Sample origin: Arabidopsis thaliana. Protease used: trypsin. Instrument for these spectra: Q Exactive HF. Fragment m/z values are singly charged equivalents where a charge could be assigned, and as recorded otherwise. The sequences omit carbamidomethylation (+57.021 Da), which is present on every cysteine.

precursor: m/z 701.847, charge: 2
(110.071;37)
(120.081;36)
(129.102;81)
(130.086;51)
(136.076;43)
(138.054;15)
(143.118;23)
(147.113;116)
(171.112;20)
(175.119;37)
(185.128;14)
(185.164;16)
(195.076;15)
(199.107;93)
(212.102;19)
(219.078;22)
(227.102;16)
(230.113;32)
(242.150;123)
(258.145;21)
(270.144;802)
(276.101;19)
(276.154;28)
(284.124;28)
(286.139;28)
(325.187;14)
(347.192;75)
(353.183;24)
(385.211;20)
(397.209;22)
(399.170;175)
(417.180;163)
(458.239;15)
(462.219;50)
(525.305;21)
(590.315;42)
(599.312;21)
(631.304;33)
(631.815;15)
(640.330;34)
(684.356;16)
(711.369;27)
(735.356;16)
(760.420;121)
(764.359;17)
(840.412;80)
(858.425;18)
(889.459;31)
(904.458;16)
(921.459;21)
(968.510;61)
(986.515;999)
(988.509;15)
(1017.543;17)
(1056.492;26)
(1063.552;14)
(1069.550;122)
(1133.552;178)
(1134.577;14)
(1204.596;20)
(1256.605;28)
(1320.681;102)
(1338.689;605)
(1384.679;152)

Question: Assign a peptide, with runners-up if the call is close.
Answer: (+27.99)-LGAM(+15.99)PEGLKDAEK
Assignment confidence: strong

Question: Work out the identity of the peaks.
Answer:
  129.10 y(1)-H2O
  130.09 y(1)-NH3
  147.11 y(1)
  171.11 a(2)
  199.11 b(2)
  219.08 int. AM(+15.99)
  227.10 int. PE
  242.15 a(3)
  258.15 y(2)-H2O
  270.14 b(3)
  276.10 int. GAM(+15.99)
  276.15 y(2)
  284.12 int. PEG
  347.19 y(3)
  353.18 b(4)-CH4SO
  397.21 int. PEGL
  399.17 b(4)-H2O
  417.18 b(4)
  462.22 y(4)
  525.31 int. PEGLK
  590.32 y(5)
  599.31 y(12)-CH4SO(2+)
  631.30 y(12)(2+)
  640.33 int. PEGLKD
  760.42 y(7)
  889.46 y(8)
  968.51 y(9)-H2O
  986.52 y(9)
  1056.49 b(10)
  1069.55 y(10)-CH4SO
  1133.55 y(10)
  1204.60 y(11)

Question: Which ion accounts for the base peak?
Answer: m/z: 986.515 | Ion: y(9) | Description: the last 9 residues (PEGLKDAEK), charge 1+